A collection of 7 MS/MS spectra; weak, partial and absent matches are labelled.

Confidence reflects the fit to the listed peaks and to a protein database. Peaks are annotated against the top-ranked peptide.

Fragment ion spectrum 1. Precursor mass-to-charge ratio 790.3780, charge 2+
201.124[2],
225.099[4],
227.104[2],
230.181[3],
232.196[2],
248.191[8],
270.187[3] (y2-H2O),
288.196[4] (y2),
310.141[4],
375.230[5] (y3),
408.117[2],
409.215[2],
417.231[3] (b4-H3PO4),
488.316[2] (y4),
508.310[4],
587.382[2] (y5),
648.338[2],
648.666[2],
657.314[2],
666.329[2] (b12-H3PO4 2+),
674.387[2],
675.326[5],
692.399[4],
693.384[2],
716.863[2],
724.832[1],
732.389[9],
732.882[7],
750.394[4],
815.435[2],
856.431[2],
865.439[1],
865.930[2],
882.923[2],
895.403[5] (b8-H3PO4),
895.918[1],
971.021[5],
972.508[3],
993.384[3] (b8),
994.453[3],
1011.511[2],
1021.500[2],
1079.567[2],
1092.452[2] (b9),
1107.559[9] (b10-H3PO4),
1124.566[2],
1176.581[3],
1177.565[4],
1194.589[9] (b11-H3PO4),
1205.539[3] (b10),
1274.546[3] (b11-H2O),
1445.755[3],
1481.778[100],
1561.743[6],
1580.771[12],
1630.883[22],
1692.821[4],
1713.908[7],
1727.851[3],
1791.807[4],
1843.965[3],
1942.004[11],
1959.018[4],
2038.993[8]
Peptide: R(+6)QGS(ph)FSEDVISHK(+4)
ID confidence: 0.65
Competing matches: R(+6)QGSFS(ph)EDVISHK(+4) (0.35)

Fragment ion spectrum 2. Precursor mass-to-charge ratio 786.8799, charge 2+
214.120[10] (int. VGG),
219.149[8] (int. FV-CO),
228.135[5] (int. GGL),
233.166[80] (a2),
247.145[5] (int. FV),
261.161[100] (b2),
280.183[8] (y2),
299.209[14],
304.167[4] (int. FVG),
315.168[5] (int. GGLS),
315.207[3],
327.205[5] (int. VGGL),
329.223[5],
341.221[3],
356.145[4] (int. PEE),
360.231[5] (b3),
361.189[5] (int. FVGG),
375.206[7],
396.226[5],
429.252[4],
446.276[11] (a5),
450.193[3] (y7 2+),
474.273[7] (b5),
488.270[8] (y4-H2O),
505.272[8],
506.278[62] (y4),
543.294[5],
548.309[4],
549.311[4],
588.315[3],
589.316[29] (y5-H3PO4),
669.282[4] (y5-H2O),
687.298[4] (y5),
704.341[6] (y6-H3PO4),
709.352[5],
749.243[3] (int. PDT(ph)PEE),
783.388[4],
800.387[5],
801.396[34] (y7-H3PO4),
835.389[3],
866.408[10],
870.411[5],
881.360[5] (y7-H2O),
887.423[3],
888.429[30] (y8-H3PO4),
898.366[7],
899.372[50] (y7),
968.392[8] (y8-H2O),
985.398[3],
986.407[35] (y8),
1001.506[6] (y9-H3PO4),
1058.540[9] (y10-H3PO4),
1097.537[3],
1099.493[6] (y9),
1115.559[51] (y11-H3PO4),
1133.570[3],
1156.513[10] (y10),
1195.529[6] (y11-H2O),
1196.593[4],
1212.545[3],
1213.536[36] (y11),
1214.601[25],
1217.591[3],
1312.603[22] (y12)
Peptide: IFVGGLSPDT(ph)PEEK(+4)
ID confidence: 0.99
Modifications: phosphorylation on T10 and a SILAC label on K14 | Error: +1.9 ppm | Bond coverage: 9 of 13 | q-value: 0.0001 | Order taken from the database: I1-F2, P8-D9, P11-E12, E13-K14

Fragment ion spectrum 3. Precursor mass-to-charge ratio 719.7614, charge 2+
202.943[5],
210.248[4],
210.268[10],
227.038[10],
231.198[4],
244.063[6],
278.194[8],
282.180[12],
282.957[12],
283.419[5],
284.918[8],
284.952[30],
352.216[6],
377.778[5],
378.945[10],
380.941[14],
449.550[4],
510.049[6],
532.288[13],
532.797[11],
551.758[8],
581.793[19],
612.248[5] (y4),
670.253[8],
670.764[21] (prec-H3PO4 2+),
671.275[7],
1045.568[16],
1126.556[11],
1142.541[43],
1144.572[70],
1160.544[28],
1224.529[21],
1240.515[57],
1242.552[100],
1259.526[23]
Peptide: HQET(ph)GGHY(ph)AM(ox)K(+4)
ID confidence: 0.45
Competing matches: something unlisted (0.55)

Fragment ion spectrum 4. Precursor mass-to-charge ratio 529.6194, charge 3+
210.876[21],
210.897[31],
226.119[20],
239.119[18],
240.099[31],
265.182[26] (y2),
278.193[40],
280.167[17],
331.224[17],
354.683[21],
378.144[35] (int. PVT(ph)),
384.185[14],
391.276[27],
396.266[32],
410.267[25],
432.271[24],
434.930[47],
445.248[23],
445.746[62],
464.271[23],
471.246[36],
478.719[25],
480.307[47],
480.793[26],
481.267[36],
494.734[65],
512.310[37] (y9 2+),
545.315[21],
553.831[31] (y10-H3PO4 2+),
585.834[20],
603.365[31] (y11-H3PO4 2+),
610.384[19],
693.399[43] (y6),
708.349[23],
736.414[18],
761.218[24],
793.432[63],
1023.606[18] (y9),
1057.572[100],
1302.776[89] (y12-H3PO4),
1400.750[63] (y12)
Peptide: SVPVT(ph)PAR(+6)PPPHNK(+4)
ID confidence: 0.85
Competing matches: something unlisted (0.15)
Modifications: phosphorylation on T5, a heavy SILAC label on R8 and a SILAC label on K14 | Error: -0.7 ppm | Bond coverage: 4 of 13 | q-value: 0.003 | Order taken from the database: S1-V2, P3-T5, P6-R8, P9-H12, N13-K14

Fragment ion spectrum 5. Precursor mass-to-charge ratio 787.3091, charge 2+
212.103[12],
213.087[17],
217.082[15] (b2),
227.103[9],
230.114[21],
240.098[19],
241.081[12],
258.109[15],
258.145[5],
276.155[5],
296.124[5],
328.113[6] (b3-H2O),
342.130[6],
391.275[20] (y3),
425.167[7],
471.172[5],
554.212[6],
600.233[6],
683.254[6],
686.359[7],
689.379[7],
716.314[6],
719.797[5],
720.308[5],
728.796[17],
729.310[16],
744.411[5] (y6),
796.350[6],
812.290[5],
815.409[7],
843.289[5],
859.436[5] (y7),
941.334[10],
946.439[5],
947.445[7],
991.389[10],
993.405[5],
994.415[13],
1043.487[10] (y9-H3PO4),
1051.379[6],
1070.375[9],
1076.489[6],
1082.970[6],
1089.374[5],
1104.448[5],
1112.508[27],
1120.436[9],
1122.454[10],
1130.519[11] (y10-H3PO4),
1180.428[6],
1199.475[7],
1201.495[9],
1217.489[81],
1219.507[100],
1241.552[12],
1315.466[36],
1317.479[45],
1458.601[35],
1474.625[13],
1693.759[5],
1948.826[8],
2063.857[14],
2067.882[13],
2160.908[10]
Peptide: SEESS(ph)DDESHPLR(+6)
ID confidence: 0.70
Competing matches: SEES(ph)SDDESHPLR(+6) (0.15); something unlisted (0.15)

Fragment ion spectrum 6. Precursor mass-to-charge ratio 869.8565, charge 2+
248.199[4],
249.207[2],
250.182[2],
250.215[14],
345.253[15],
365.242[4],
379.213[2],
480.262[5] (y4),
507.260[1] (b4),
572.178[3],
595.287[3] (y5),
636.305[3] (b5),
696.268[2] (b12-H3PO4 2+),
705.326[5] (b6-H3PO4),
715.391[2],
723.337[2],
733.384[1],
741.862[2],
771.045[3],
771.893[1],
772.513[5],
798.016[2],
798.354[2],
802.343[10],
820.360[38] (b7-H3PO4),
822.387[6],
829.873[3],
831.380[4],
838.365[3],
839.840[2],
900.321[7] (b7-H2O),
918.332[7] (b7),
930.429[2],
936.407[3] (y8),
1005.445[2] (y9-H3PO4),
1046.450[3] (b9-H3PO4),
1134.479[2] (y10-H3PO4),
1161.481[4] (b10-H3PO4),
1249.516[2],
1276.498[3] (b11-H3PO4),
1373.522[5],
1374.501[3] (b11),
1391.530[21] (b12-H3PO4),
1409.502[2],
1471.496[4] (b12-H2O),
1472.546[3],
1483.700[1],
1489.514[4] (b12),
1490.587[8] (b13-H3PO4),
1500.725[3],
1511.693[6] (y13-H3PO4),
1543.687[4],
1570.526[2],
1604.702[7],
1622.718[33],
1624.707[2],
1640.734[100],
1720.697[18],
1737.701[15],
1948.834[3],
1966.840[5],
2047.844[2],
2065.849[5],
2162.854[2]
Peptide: ESR(+6)QES(ph)DPEDDDVK(+4)
ID confidence: 0.99
Modifications: a heavy SILAC label on R3, phosphorylation on S6 and a SILAC label on K14 | Error: +0.5 ppm | Bond coverage: 8 of 13 | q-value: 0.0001 | Order taken from the database: E1-Q4, P8-E9, V13-K14

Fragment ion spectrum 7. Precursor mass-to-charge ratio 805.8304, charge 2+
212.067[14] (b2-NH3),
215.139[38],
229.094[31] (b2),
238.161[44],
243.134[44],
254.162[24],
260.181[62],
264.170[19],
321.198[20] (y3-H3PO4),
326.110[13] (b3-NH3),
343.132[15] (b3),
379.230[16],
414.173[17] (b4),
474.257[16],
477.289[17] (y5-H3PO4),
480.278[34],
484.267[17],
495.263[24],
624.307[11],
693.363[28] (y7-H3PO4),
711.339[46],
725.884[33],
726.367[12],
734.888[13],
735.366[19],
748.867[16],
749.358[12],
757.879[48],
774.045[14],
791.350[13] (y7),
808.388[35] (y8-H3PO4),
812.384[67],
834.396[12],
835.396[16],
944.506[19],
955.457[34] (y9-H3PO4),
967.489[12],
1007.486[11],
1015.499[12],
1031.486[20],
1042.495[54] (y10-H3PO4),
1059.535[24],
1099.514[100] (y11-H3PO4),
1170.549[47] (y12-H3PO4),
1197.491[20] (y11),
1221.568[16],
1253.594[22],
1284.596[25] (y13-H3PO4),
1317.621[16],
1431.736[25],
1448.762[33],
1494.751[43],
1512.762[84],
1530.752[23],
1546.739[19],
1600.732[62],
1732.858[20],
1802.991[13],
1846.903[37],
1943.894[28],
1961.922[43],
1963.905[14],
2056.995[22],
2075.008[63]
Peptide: NNNAGSFDSEGVAS(ph)R(+6)
ID confidence: 0.98
Modifications: phosphorylation on S14 and a heavy SILAC label on R15 | Error: -0.2 ppm | Bond coverage: 4 of 14 | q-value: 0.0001 | Order taken from the database: G5-D8, S9-R15

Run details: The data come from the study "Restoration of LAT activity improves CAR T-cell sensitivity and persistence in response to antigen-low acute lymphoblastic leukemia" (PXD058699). Sample origin: Homo sapiens. The peptides come from proteins digested with trypsin. These spectra were measured on Q Exactive HF-X. The software merged each recognised isotope cluster into one peak at charge 1.